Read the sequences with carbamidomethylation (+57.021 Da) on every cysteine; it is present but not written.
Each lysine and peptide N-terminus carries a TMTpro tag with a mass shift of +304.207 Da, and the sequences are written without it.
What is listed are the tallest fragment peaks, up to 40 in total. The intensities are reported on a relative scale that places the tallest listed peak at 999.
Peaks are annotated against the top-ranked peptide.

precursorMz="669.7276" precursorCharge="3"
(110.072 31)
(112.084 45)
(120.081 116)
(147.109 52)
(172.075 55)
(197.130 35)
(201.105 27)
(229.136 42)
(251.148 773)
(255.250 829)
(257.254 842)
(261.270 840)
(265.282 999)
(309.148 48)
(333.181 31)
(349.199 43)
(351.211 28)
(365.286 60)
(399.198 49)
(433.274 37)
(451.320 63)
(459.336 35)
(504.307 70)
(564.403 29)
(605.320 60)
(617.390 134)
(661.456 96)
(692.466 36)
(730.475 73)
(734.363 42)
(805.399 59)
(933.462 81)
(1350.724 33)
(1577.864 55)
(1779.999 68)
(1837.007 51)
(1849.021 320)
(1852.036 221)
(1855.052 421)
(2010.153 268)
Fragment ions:
m/z 433.274: b1
m/z 451.320: y1
m/z 504.307: b2
m/z 564.403: y2
m/z 617.390: b3
m/z 692.466: y3
m/z 730.475: b4
Assignment: QALIQEQEAQIK
Probability: 90%
Chemical formula: C76[13C]14H153N19[15N]4O27
Backbone bonds with an ion: 7 of 11
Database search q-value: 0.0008
Neutral mass: 2006.161 Da

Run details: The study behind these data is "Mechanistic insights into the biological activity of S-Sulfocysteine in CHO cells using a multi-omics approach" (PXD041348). The sample was prepared from Cricetulus griseus. The sample: run type: fraction series; strain: CHO-K1 GS; material: cells; extract: tryptic peptides, high pH reversed-phase fraction; fraction: fraction 3. Proteins were proteolysed with trypsin. The experiment used timsTOF Pro as its mass spectrometer.